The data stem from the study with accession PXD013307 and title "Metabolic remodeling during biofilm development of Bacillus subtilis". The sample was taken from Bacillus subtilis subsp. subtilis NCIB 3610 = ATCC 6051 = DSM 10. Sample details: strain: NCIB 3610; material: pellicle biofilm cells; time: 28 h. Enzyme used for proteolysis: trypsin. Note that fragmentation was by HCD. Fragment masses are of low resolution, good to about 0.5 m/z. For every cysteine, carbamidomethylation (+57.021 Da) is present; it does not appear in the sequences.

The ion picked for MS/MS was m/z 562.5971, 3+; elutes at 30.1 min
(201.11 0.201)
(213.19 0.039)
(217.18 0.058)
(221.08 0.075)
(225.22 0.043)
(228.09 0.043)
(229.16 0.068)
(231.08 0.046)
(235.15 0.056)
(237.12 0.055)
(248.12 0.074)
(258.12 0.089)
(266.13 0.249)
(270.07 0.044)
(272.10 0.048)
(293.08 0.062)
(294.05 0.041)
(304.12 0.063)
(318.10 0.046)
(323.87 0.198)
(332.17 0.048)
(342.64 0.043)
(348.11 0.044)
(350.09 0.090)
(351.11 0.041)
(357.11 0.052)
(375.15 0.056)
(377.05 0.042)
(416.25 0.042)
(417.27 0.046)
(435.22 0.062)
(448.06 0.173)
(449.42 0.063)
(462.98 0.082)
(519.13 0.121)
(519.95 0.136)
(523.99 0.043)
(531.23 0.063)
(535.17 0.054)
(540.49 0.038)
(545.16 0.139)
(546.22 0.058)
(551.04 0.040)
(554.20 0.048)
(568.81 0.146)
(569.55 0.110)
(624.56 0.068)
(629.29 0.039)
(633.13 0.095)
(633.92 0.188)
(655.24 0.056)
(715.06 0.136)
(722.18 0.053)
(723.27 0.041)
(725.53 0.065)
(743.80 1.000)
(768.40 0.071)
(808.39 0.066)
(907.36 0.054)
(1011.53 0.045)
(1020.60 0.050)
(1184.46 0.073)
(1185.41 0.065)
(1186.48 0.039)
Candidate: AEGYEVLYDDRAER (99%)
PTMs: none; Calculated monoisotopic mass: 1684.7693 Da; Precursor mass error: +0.1 ppm; Organism: Bacillus subtilis; Observed mass: 1684.769 Da; Residues whose order the peaks leave open: A1-E2, Y8-D9, E13-R14
Annotation: 304.12: y2 | 375.15: y3 | 531.23: y4 | 266.13: y4++ | 323.87: y5++ | 462.98: y7++ | 519.13: y8++ | 568.81: y9++ | 633.13: y10++ | 715.06: y11++ | 743.80: y12++ | 201.11: b2 | 258.12: b3 | 629.29: y5-NH3